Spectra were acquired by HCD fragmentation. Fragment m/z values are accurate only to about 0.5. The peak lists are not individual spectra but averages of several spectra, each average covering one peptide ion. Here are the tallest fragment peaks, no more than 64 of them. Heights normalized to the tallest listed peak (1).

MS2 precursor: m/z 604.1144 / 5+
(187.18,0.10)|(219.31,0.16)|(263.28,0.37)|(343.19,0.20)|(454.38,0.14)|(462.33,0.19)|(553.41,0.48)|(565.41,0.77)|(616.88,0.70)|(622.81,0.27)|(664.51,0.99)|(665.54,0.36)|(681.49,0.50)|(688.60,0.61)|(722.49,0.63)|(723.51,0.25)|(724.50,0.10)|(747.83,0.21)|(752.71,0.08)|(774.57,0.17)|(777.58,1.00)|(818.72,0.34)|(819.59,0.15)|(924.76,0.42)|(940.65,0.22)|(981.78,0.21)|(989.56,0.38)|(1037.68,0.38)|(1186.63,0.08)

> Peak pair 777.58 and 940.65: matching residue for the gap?
Delta = 163.07; match: tyrosine (Y) (residue mass 163.06).

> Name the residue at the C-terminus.
Lysine, written K.

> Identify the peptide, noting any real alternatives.
ADRPIQIGSHYHFIETNPYLVFDRK, 99%

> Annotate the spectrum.
565.41 y4 | 664.51 y5 | 777.58 y6 | 940.65 y7 | 1037.68 y8 | 187.18 b2 | 343.19 b3 | 553.41 b5 | 681.49 b6 | 688.60 b12++ | 818.72 b14++ | 622.81 b16+++ | 924.76 b16-H2O++ | 981.78 b17-H2O++ | 747.83 y12++ or b19+++ | 665.54 y5 M+1

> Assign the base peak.
The peak at m/z 777.58 belongs to y6, i.e. the last 6 residues (LVFDRK), charge 1+.